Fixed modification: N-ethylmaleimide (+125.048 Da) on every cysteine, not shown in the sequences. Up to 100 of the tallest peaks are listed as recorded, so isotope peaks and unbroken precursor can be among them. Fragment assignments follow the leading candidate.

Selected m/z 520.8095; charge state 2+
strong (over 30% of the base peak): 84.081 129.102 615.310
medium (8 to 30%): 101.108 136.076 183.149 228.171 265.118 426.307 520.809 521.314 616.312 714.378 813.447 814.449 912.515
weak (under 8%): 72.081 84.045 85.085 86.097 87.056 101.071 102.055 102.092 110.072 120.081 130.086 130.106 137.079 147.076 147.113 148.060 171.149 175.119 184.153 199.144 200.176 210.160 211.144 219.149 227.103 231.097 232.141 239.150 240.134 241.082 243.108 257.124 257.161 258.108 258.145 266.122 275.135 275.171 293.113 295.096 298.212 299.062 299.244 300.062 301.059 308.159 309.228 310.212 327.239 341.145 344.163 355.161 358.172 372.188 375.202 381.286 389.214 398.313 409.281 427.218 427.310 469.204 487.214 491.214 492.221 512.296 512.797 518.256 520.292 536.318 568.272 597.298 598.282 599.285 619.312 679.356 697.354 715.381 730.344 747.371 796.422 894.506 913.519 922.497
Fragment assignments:
147.11  y1
275.17  y2
389.21  y3
518.26  y4
615.31  y5
308.16  y5^2
714.38  y6
813.45  y7
912.52  y8
228.17  b2
327.24  b3
426.31  b4
894.51  b8
129.10  y1-H2O
130.09  y1-NH3
257.16  y2-H2O
258.15  y2-NH3
372.19  y3-NH3
597.30  y5-H2O
598.28  y5-NH3
697.35  y6-NH3
796.42  y7-NH3
210.16  b2-H2O
211.14  b2-NH3
309.23  b3-H2O
310.21  b3-NH3
409.28  b4-NH3
101.11  a1
200.18  a2
299.24  a3
398.31  a4
512.30  precursor-NH3^2
520.81  precursor^2
171.15  int. VV-CO
199.14  int. VV
227.10  int. PE
243.11  int. NQ
298.21  int. VVV
341.15  int. PEN
469.20  int. PENQ
72.08  V immonium
84.05  E-H2O immonium
84.08  K-NH3 immonium
87.06  N immonium
101.07  Q immonium
102.06  E immonium
85.09  K-NH3 immonium isotope
130.11  y1-H2O isotope
427.31  b4 isotope
512.80  precursor-NH3^2 isotope
521.31  precursor^2 isotope
599.29  y5-NH3 isotope
616.31  y5 isotope
715.38  y6 isotope
814.45  y7 isotope
913.52  y8 isotope
Best hit: KVVVPENQK (confident, 99%)
Precursor mass error: +1.8 ppm | Bond coverage: 8 of 8 | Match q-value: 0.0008 | Termini: one end was not made by the enzyme | Order not shown by the fragments: none

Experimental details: Biological source: Caenorhabditis elegans. Experimental condition: material: whole worms; genotype: wild type; time: day 5 of adulthood; extract: diGly (K-ε-GG) peptide enrichment; treatment: vector RNAi (control). Peptides were generated by digestion with trypsin. For these measurements the instrument was Q Exactive HF and fragmentation was done by HCD.